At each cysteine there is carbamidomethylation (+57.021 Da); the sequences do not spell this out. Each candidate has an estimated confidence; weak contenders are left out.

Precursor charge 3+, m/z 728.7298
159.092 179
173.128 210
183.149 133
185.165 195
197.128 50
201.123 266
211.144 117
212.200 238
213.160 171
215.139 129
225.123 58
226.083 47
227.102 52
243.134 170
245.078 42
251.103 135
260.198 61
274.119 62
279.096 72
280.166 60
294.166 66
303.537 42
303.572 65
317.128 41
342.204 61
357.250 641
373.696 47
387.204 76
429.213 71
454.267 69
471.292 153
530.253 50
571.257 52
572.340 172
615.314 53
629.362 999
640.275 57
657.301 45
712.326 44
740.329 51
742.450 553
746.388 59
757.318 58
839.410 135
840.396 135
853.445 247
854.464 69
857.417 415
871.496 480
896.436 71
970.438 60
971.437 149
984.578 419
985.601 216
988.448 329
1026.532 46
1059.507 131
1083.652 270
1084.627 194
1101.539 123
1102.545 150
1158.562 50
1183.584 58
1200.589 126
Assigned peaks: a2 173.128, PL-CO internal 183.149, IV-CO internal 185.165, b2 201.123, PL internal 211.144, IV internal 213.160, IE-CO internal 215.139, IE-H2O internal 225.123, IE internal 243.134, y2 260.198, VIE internal 342.204, y3 357.250, y4-NH3 454.267, y4 471.292, y5 572.340, b6 615.314, y6 629.362, b7-NH3 712.326, y7 742.450, b8-H2O 839.410, b8-NH3 840.396, y8-NH3 854.464, b8 857.417, y8 871.496, b9-H2O 970.438, b9-NH3 971.437, y9 984.578, b9 988.448, y10 1083.652, b10 1101.539, b10 iso1 1102.545, b11-NH3 1183.584
Suggested sequence: VTFN[-17.0265]GLNQMIVIELGTNPLK (35%); alternatively VTFNGLNQ[-17.0265]MIVIELGTNPLK (25%); alternatively VTFNGLN[-17.0265]QMIVIELGTNPLK (10%)

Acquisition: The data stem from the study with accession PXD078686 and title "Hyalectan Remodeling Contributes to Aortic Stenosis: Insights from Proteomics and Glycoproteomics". Taxon: Homo sapiens. Proteolytic enzyme: trypsin. Recorded with HCD fragmentation (instrument: Q Exactive HF).